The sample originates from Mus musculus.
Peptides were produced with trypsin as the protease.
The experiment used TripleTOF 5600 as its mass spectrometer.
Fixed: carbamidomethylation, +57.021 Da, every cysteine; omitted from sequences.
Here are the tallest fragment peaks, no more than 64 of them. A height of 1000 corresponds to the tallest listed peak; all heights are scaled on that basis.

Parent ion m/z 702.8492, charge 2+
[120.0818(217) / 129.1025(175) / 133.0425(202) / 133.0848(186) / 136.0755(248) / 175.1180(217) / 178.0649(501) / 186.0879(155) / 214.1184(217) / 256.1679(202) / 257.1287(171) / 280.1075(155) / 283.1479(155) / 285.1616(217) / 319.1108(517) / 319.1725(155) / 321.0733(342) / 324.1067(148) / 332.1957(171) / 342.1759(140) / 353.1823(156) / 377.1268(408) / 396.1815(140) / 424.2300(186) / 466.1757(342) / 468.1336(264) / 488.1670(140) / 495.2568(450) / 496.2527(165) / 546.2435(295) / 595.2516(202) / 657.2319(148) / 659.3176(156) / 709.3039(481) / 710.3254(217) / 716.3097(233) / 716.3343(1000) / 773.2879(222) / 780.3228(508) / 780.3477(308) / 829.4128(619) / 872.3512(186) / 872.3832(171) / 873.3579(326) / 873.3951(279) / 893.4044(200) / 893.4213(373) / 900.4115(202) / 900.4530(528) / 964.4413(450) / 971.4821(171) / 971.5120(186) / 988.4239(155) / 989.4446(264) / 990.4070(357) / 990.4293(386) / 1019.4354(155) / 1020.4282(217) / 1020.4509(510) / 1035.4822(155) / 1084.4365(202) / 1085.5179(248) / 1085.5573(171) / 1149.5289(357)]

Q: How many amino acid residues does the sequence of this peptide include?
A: A total of 14 residues.

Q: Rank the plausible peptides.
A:
#1 GVVNAALGQEM(+15.99)GSR - confident, 99%

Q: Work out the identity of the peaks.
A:
716.3343  y7-64
829.4128  y8-64
900.4530  y9-64
780.3228  y7
495.2568  b6-17
964.4413  y9
893.4213  y8
1149.5289  y11
175.1180  y1
256.1679  b3
595.2516  y5
129.1025  a2
971.4821  y10-64
353.1823  b4-17
319.1725  y3
1035.4822  y10

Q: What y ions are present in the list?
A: y1, y3, y5, y7, y8, y9, y10 and y11.

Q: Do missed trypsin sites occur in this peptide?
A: None.